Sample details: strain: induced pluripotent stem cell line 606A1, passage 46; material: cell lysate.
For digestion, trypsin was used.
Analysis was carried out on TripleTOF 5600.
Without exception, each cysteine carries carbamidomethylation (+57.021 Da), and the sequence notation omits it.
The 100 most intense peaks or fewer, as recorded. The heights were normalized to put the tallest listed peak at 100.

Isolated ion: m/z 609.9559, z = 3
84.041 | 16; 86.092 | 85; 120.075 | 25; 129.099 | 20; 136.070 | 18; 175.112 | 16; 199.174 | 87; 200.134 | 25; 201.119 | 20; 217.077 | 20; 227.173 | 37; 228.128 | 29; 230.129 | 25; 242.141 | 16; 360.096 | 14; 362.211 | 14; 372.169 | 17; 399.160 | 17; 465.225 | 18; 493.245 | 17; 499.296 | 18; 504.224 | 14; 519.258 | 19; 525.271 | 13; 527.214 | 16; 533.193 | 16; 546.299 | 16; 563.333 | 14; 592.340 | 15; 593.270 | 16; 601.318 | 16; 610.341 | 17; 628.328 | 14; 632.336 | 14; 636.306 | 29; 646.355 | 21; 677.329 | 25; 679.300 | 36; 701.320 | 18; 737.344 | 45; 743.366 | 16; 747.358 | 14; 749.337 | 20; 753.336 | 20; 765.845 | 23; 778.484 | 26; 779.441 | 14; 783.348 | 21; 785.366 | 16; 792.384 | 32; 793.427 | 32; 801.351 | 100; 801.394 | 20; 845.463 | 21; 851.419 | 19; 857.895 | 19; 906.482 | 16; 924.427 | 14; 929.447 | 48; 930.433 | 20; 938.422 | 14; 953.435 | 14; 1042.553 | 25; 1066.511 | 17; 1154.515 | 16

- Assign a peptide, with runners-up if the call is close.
  LLAEDDELHLCLACR
Assignment confidence: almost certain, 99%

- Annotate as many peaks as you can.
  679.300 -> y5, 792.384 -> y6, 929.447 -> y7, 465.225 -> y7²⁺, 701.320 -> y11²⁺, 765.845 -> y12²⁺, 801.351 -> y13²⁺, 857.895 -> y14²⁺, 227.173 -> b2, 747.358 -> b13²⁺

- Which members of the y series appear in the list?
  y5, y6, y7, y11, y12, y13 and y14.